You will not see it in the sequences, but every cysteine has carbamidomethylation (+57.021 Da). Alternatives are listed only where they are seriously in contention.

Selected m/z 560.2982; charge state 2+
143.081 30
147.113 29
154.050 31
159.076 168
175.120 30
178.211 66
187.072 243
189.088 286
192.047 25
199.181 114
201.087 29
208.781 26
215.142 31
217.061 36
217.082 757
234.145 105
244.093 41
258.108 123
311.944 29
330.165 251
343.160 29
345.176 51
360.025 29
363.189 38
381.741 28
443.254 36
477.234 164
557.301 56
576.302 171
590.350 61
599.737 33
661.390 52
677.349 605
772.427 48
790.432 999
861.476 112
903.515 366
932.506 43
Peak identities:
m/z 147.113: y1
m/z 189.088: a2
m/z 217.082: b2
m/z 234.145: y2
m/z 244.093: internal NE
m/z 330.165: b3
m/z 343.160: internal VNE
m/z 345.176: y3-H2O
m/z 363.189: y3
m/z 443.254: b4
m/z 477.234: y4
m/z 576.302: y5
m/z 677.349: y6
m/z 772.427: y7-H2O
m/z 790.432: y7
m/z 903.515: y8
Rank 1: SEILTVNESK (confidence 99%)
Modified residues: none | Chemical formula: C47H82N12O19 | Intensity explained: 74% | Cleavages seen: 8 of 9 | Protein match: Eukaryotic translation initiation factor 4 gamma 3 isoform X1 (LOC113495640, A0A7E5VPR5) | Position in protein: 433-442 | Organism: Trichoplusia ni | Neutral mass: 1118.582 Da

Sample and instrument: Species in the dataset: Spodoptera frugiperda and Trichoplusia ni. Digestion enzyme: trypsin. Where isotope peaks gave a fragment's charge, it was converted to its singly charged m/z.